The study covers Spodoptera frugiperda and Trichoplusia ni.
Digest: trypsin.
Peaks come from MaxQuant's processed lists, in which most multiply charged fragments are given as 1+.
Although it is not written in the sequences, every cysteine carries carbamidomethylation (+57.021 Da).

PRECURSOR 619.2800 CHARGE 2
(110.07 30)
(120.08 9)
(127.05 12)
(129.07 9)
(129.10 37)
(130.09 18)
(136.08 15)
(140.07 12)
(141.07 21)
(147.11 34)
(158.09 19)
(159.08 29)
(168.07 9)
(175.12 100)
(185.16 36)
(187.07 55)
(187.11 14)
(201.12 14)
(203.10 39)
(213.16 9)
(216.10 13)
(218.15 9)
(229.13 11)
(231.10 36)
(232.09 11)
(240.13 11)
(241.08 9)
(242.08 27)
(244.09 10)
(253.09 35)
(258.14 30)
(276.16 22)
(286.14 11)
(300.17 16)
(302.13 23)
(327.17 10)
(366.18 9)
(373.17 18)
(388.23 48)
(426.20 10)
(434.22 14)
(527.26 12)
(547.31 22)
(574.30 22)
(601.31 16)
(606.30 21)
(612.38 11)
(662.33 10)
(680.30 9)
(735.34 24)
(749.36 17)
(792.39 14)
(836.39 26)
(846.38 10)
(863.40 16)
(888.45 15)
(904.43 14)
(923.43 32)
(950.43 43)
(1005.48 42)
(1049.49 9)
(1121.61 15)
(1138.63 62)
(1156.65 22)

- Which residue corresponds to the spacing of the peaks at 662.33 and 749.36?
  Gap of 87.03 observed, consistent with residue mass 87.03 for serine (S).

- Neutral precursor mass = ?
  That works out to 1236.545 Da: (m/z − 1.00728) × 2.

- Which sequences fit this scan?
  ADQSSSDIMQR 0.99

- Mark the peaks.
  - 158.09: y1-NH3
- 159.08: a2
- 175.12: y1
- 187.07: b2
- 366.18: y6-H2O^2+
- 434.22: y3
- 547.31: y4
- 662.33: y5
- 749.36: y6
- 836.39: y7
- 923.43: y8

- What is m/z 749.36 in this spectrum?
  The signal at m/z 749.36 corresponds to y6, namely the last 6 residues (SDIMQR), charge 1+.

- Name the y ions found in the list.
  y1, y3, y4, y5, y6, y7 and y8.

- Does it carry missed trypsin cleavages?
  Missed cleavages: none.

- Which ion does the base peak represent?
  The annotation at m/z 175.12 is y1, which stands for the last residue (R), charge 1+.